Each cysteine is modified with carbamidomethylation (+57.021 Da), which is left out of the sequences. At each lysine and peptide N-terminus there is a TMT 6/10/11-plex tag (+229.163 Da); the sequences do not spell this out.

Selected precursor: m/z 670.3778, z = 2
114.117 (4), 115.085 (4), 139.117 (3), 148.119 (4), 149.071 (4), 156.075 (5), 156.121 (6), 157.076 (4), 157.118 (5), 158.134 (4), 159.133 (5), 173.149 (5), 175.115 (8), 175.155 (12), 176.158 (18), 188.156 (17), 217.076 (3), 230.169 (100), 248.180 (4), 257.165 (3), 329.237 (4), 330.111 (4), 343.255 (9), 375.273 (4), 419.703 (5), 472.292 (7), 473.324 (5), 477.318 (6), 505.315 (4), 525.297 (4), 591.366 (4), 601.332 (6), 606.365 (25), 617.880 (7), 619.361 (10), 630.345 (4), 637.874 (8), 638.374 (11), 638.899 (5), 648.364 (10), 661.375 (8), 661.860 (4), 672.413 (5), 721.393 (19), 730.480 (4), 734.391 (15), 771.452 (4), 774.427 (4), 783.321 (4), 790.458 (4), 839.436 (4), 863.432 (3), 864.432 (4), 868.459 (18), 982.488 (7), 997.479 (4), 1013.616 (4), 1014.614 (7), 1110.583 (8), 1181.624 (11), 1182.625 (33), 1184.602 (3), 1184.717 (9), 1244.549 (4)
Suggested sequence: LEFDETK [strong, 95%]
Error: -2.0 ppm | Intensity explained: 42% | Protein match: Ribosome biogenesis regulatory protein (HaLaN_04757, A0A699Z2E4) | Neutral mass: 1338.741 Da | Order not fixed by the main ion series: T6-K7
Identified fragments: y2 = 477.318, y3 = 606.365, y4 = 721.393, y5 = 868.459, b1 = 343.255, b2 = 472.292, b3 = 619.361, b4 = 734.391, b5 = 863.432, a3 = 591.366, precursor-H2O++ = 661.375, precursor-NH3++ = 661.860, cleaved tag = 230.169, b5 isotope = 864.432

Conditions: The study profiles the proteins of extracellular vesicles isolated from the culture medium of the microalga Haematococcus pluvialis at three growth stages (green vegetative motile, green nonmotile, red nonmotile cyst), grown under high light and sodium acetate stress. Two biological replicates per stage were TMT-labelled, pooled, and fractionated by HPLC before LC-MS/MS. The sample: organism: Haematococcus pluvialis; material: extracellular vesicles from culture medium; treatment: high light (350 µmol/m2/s) and sodium acetate (45 mM) stress; extract: exosome protein extraction kit, tryptic peptides; method: TMT labelling, HPLC fractionation, LC-MS/MS. Proteins were cut into peptides with trypsin.